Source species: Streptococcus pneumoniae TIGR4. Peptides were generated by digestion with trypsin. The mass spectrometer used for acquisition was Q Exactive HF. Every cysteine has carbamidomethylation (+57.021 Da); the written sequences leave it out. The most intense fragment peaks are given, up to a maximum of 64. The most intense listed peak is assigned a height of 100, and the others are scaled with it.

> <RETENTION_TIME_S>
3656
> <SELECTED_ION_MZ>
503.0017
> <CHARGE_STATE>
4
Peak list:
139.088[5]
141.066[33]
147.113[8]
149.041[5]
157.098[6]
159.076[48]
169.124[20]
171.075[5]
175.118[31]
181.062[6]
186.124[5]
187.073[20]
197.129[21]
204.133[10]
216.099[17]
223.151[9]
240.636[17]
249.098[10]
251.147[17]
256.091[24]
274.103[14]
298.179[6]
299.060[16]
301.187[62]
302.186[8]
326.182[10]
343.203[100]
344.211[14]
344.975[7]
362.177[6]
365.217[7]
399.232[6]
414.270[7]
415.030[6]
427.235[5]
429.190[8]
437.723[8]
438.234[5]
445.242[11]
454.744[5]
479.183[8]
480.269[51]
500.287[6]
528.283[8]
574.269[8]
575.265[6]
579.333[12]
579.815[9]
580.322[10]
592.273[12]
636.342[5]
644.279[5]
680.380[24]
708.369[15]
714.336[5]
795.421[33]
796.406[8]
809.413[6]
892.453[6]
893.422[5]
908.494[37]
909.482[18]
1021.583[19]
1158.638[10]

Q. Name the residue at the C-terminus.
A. R, that is, arginine.

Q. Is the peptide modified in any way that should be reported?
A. No, none to report.

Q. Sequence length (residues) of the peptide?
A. The peptide has 18 residues.

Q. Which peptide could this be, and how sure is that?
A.
* GTDASQYQHLLDTVHPAR (prob. 99%)

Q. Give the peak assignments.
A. 343.203 y3, 480.269 y4, 159.076 b2, 908.494 y8, 795.421 y7, 141.066 b2-H2O, 175.118 y1, 680.380 y6, 256.091 b3-H2O, 187.073 int. DA, 1021.583 y9, 240.636 y4²⁺, 216.099 int. SQ, 274.103 b3, 579.333 y5, 580.322 y10²⁺ M+1, 1158.638 y10, 326.182 y3-NH3, 579.815 y10²⁺, 429.190 int. YQH, 454.744 y8²⁺

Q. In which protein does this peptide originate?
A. PTS system glucose-specific EIICBA component (exp5, P35595), residues 293 to 310.